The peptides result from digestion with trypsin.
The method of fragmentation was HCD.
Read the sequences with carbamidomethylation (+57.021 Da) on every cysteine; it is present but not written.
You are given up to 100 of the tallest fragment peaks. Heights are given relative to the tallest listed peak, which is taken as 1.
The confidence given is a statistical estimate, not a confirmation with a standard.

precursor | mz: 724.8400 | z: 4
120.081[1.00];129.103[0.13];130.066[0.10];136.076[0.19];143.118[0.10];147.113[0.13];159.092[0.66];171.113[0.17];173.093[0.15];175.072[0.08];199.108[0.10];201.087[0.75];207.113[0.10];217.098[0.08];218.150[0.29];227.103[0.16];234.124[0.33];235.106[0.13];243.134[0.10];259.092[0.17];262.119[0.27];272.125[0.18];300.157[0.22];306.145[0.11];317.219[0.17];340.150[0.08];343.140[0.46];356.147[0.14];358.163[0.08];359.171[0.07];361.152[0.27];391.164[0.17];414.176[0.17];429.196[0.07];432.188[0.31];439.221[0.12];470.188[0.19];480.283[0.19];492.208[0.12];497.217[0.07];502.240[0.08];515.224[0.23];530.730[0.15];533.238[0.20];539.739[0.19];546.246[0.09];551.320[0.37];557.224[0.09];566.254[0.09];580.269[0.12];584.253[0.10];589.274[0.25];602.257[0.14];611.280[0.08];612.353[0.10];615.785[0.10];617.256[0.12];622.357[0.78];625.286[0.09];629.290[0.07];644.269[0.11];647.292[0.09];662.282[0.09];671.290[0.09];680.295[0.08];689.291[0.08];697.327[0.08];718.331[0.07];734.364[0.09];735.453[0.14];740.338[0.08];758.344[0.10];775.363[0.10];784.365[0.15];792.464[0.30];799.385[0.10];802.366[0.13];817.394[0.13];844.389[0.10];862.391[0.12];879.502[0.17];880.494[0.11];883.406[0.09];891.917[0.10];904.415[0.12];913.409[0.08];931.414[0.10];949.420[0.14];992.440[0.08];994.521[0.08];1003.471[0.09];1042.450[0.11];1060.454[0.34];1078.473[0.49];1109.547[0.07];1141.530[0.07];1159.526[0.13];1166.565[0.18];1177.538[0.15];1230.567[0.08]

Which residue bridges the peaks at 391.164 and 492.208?
Gap of 101.044 observed, consistent with residue mass 101.048 for threonine (T).

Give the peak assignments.
120.08 imm. F | 622.36 y6 | 551.32 y5 | 234.12 a2 | 792.46 y8 | 218.15 y2 | 262.12 b2 | 136.08 imm. Y | 470.19 PEEN internal | 480.28 y4 | 1166.57 y12 | 391.16 b3 | 879.50 y9 | 317.22 y3 | 356.15 PEE internal | 129.10 y1-H2O | 147.11 y1 | 617.26 PEENF internal | 492.21 b4 | 862.39 b8-H2O | 306.15 AAY internal | 775.36 b7-H2O | 891.92 y17^2+ | 662.28 b6-H2O | 883.41 y17-NH3^2+ | 994.52 y10 | 680.30 b6 | 1109.55 y11

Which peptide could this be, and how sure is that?
NFETSTLSFSPEENFGDDSGLAAYVAK (strong)

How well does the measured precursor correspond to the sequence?
Using the theoretical m/z of 724.8344, one obtains an error of +7.7 ppm.

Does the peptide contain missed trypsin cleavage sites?
Missed sites: 0.

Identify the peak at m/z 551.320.
Ion y5 is the peak at m/z 551.320: the last 5 residues (AYVAK), charge 1+.